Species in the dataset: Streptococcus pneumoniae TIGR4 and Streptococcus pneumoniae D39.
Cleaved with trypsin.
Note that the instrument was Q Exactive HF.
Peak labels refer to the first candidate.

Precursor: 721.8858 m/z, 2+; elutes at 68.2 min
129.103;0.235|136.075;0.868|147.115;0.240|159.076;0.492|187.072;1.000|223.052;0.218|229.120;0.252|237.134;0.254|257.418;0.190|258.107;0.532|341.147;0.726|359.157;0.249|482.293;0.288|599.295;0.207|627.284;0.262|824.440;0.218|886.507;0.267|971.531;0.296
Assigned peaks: y1 +K (147.12), y8 (971.53), b2 +DA (187.07), b3 +A (258.11), b4 +T (359.16), b11 2+ (599.30), y1-H2O (129.10), b4-H2O (341.15), a2 (159.08), int. VH (237.13)
Possible identities:
- DAATIFENVHVVK - confident
PTMs: none | Chemical formula: C65H103N17O20 | Calculated mass: 1441.7565 Da | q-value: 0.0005 | Neutral mass: 1441.757 Da | Order not fixed by the main ion series: D1-A2, F6-V11